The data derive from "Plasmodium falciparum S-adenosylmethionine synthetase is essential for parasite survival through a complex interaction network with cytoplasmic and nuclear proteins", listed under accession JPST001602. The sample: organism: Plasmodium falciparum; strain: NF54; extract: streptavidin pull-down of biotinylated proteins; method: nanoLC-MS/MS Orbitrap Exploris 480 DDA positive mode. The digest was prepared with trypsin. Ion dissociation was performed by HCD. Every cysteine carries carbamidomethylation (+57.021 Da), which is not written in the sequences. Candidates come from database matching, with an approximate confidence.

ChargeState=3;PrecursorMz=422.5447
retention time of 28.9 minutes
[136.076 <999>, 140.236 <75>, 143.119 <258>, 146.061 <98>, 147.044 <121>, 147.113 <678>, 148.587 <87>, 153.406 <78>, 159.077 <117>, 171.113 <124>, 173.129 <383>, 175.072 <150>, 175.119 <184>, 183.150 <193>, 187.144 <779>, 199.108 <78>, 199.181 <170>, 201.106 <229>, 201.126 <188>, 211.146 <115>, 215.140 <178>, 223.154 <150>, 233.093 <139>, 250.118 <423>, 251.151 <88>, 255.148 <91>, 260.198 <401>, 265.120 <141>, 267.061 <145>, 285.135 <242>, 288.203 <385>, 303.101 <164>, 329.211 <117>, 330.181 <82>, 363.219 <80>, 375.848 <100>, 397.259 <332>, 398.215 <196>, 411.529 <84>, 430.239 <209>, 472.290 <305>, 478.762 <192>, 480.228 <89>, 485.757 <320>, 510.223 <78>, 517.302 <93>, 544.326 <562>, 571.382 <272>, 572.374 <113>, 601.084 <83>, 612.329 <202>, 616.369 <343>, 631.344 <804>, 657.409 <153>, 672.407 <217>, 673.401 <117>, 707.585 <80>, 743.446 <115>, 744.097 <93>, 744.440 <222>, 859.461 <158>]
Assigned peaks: imm(Y) = 136.076; y1 = 147.113; y4 = 544.326; a2 = 250.118; y2 = 260.198; y3 = 397.259; y8-H2O^2 = 485.757; y6 = 744.440; y7^2 = 430.239; y7 = 859.461; y5 = 657.409; y5^2 = 329.211
Suggested sequence: NYEDSLFHIK
Confidence: 99%
Modified residues: none | Molecular formula: C58H84N14O18 | Monoisotopic mass: 1264.6088 Da | Explained intensity: 34% | Cleavages seen: 7 of 9 | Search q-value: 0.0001 | Precursor neutral mass: 1264.612 Da